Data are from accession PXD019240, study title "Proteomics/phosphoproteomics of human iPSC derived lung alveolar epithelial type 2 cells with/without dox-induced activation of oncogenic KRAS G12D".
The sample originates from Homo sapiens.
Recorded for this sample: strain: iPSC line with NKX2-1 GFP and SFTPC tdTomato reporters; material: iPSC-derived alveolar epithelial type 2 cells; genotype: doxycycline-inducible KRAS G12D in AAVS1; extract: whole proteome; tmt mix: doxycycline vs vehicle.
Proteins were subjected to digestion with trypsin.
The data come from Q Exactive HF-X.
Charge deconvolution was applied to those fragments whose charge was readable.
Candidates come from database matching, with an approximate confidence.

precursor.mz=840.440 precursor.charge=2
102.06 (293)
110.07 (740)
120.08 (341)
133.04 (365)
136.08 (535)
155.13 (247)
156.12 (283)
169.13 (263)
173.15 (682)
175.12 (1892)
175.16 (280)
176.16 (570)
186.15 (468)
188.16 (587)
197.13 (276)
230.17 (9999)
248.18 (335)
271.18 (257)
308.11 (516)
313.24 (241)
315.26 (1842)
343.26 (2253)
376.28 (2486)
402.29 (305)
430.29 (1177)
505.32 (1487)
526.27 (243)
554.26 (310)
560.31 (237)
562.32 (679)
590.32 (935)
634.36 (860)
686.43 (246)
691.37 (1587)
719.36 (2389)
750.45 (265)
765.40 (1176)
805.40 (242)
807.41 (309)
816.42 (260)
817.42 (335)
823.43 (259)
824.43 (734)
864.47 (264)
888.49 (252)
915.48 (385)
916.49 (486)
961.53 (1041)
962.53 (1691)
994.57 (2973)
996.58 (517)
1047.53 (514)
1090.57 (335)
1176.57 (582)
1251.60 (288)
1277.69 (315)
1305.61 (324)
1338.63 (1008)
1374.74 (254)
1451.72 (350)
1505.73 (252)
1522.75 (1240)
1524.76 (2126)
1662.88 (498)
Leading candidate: (+229.16)-LSC(+57.02)EPVMEEK(+229.16) [confident]
Calculated mass: 1678.8676 Da | Share of listed intensity explained: 54% | Bond coverage: 9 of 9 | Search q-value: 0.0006 | From protein: Cdc42 effector protein 3 (CDC42EP3, Q9UKI2) | Protein positions: 143-152 | Organism: Homo sapiens | Stretches of unproven order: none
Annotated peaks:
| m/z | ion |
|---|---|
| 376.28 | y1 |
| 505.32 | y2 |
| 634.36 | y3 |
| 765.40 | y4 |
| 864.47 | y5 |
| 961.53 | y6 |
| 1090.57 | y7 |
| 343.26 | b1 |
| 430.29 | b2 |
| 590.32 | b3 |
| 719.36 | b4 |
| 816.42 | b5 |
| 915.48 | b6 |
| 315.26 | a1 |
| 402.29 | a2 |
| 562.32 | a3 |
| 691.37 | a4 |
| 102.06 | imm. E |
| 133.04 | imm. C(cam) |
| 230.17 | whole tag |